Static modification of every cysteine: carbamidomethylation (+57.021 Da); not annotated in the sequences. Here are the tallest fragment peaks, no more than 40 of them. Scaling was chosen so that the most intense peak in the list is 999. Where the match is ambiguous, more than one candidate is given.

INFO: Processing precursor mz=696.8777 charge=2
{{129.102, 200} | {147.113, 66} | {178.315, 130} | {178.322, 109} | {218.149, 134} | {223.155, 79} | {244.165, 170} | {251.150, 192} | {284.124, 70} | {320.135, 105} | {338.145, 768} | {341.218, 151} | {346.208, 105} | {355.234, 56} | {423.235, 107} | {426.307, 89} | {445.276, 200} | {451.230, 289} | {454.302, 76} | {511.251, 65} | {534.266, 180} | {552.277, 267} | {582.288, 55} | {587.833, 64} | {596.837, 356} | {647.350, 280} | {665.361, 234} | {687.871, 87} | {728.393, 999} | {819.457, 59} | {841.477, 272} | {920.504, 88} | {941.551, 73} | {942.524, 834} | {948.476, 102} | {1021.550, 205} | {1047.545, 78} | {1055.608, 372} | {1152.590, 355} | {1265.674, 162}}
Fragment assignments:
147.11	y(1)+
218.15	y(2)+
346.21	y(3)+
445.28	y(4)+
728.39	y(7)+
841.48	y(8)+
942.52	y(9)+
1055.61	y(10)+
596.84	y(11)++
338.15	b(3)+
451.23	b(4)+
552.28	b(5)+
665.36	b(6)+
948.48	b(9)+
1047.55	b(10)+
129.10	y(1)-H2O+
587.83	y(11)-H2O++
320.14	b(3)-H2O+
534.27	b(5)-H2O+
647.35	b(6)-H2O+
423.24	a(4)+
687.87	parent-H2O++
223.16	internal HL-CO
251.15	internal HL
284.12	internal PAD
511.25	internal PADVQ
582.29	internal PADVQA
Proposed sequence: AEHLTLPADVQAK
Posterior probability: 0.99
Precursor error: -0.0 ppm
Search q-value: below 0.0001
Observed mass: 1391.741 Da
Stretches of unproven order: A1-E2, P7-D9
Apparently also in the isolation window: KLMTTTSELITR/2 at m/z 697.39, with y(7)+ 819.46, y(8)+ 920.50, y(9)+ 1021.55, y(10)+ 1152.59, y(11)+ 1265.67

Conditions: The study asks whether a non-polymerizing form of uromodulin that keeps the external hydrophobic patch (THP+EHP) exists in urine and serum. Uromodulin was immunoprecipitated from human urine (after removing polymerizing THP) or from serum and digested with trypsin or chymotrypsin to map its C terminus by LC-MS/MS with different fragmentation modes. The sample: organism: Homo sapiens; method: Orbitrap Fusion Lumos, trypsin digest, EThcD. Cleaved with trypsin. The fragments were produced by HCD.